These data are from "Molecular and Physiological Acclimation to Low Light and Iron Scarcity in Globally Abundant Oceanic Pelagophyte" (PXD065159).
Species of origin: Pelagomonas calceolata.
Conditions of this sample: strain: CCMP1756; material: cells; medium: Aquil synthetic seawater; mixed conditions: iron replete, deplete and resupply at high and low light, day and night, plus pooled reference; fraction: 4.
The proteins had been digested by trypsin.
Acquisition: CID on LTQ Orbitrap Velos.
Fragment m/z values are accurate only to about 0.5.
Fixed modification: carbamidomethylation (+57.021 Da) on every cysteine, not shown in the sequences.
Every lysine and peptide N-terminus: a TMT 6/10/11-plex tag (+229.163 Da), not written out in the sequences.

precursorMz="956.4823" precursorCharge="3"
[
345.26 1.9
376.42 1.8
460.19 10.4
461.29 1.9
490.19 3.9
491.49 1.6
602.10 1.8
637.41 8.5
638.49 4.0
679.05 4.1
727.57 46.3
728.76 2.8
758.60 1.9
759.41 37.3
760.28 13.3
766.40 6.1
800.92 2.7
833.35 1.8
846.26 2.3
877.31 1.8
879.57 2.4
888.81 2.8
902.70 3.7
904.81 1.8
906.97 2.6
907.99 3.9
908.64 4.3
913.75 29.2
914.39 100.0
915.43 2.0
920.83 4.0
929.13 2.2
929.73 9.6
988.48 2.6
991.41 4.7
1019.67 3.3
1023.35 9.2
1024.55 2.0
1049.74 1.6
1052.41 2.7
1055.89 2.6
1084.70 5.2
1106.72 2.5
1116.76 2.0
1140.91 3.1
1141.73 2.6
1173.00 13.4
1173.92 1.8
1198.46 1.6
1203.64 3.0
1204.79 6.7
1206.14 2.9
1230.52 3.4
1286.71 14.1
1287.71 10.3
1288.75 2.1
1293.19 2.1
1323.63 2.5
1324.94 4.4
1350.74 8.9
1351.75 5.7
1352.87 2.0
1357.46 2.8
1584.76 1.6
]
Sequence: DDGLETRPM[+15.9949]AADM[+15.9949]PGIGLEFGGK (very strong)
Modifications: oxidation on M9 and oxidation on M13; Chemical formula: C117[13C]8H201N29[15N]2O41S2; Theoretical neutral mass: 2866.4247 Da; Mass error: +0.1 ppm; Bonds covered: 9 of 22; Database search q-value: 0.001; Residues whose order the peaks leave open: G3-D12, G15-G17, G21-K23
Interpreted peaks: b12++ or b5+ = 759.41; b2+ = 460.19; y11+ = 1350.74; y4+ = 637.41; y21++ = 1204.79; y5+ = 766.40; y11+ 13C = 1351.75; y4+ 13C = 638.49; y3+ = 490.19; y10+ = 1203.64; a7+ = 988.48; y9+ = 1106.72; y6+ = 879.57; b2+ 13C = 461.29; b1+ = 345.26